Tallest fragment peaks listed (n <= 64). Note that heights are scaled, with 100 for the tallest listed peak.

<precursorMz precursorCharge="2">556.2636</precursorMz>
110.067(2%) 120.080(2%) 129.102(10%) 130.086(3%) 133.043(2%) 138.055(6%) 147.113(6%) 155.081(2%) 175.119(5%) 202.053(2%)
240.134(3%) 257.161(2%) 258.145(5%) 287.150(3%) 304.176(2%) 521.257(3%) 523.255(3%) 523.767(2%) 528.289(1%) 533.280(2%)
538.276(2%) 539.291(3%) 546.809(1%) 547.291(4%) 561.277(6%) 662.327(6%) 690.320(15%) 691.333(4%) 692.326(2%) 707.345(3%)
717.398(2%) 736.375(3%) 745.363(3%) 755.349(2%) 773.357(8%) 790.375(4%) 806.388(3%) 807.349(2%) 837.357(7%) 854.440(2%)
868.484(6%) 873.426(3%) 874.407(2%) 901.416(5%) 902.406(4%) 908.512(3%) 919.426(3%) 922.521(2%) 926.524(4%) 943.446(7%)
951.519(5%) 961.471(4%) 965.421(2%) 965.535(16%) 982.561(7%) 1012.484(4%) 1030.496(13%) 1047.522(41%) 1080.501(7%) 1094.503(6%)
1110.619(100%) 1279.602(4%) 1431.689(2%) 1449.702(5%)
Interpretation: FRQEEM[+15.9949]QK (0.90)
Calculated mass: 1110.5128 Da | Mass error: -0.1 ppm | Backbone bonds with an ion: 5 of 7 | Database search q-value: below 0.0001 | Neutral mass: 1110.513 Da
Annotation:
110.067(2%)(?) 120.080(2%)(F immonium) 129.102(10%)(y1-18) 130.086(3%)(y1-17) 133.043(2%)(?) 138.055(6%)(?) 147.113(6%)(y1) 155.081(2%)(?) 175.119(5%)(?) 202.053(2%)(?)
240.134(3%)(?) 257.161(2%)(y2-18) 258.145(5%)(y2-17) 287.150(3%)(b2-17) 304.176(2%)(b2) 521.257(3%)(?) 523.255(3%)(?) 523.767(2%)(?) 528.289(1%)(?) 533.280(2%)(a4)
538.276(2%)(?) 539.291(3%)(?) 546.809(1%)(?) 547.291(4%)(?) 561.277(6%)(b4) 662.327(6%)(a5) 690.320(15%)(b5) 691.333(4%)(?) 692.326(2%)(?) 707.345(3%)(?)
717.398(2%)(?) 736.375(3%)(?) 745.363(3%)(?) 755.349(2%)(?) 773.357(8%)(b6-64) 790.375(4%)(?) 806.388(3%)(?) 807.349(2%)(?) 837.357(7%)(b6) 854.440(2%)(?)
868.484(6%)(?) 873.426(3%)(?) 874.407(2%)(?) 901.416(5%)(b7-64) 902.406(4%)(?) 908.512(3%)(?) 919.426(3%)(?) 922.521(2%)(?) 926.524(4%)(?) 943.446(7%)(?)
951.519(5%)(?) 961.471(4%)(?) 965.421(2%)(b7) 965.535(16%)(?) 982.561(7%)(?) 1012.484(4%)(?) 1030.496(13%)(?) 1047.522(41%)(?) 1080.501(7%)(?) 1094.503(6%)(?)
1110.619(100%)(?) 1279.602(4%)(?) 1431.689(2%)(?) 1449.702(5%)(?)

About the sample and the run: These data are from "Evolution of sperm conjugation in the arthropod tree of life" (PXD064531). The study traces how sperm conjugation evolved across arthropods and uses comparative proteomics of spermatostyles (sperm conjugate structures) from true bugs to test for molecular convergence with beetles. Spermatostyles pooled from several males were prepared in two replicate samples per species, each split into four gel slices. Conditions of this sample: organism: Cuerna striata; material: spermatostyles (pooled from several males); extract: SDS-PAGE gel slice, in-gel tryptic digest; fraction: gel slice 2. The enzyme used for digestion was trypsin. Spectra were acquired on Orbitrap Fusion Lumos.